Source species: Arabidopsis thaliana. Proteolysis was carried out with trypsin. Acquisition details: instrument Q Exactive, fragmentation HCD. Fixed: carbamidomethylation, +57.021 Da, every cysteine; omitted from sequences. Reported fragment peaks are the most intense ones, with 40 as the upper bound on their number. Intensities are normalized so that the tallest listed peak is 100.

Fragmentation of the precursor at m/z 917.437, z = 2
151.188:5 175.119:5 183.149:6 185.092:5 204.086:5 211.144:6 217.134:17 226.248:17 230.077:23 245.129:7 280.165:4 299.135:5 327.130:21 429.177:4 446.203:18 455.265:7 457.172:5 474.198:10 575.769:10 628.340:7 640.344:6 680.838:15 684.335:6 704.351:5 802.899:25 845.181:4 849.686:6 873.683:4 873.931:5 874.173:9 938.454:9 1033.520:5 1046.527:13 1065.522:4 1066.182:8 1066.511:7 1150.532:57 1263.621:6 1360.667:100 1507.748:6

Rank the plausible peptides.
DNPFPLPDAYMAAQQR
Assignment confidence: 99%

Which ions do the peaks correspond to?
1360.67 is y12; 1150.53 is y10; 802.90 is y14^2; 230.08 is b2; 327.13 is b3; 446.20 is a4; 217.13 is int(PF-CO); 680.84 is y12^2; 575.77 is y10^2; 474.20 is b4; 938.45 is y8; 245.13 is int(PF); 455.27 is int(PFPL); 211.14 is int(PL); 183.15 is int(PL-CO); 1263.62 is y11; 684.34 is b6; 1507.75 is y13; 457.17 is b4-NH3; 175.12 is y1; 704.35 is y6; 299.14 is a3

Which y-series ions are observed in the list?
y1, y6, y8, y10, y11, y12, y13 and y14.

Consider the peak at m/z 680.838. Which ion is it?
m/z 680.838: y12^2, the last 12 residues (PLPDAYMAAQQR), charge 2+.

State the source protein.
TBCC domain-containing protein 1 (AXX17_At3g52470, A0A178VHF8), residues 542 to 557; the same sequence is also encoded elsewhere (other genes: 5).

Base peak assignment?
The ion y12 accounts for m/z 1360.667: the last 12 residues (PLPDAYMAAQQR), charge 1+.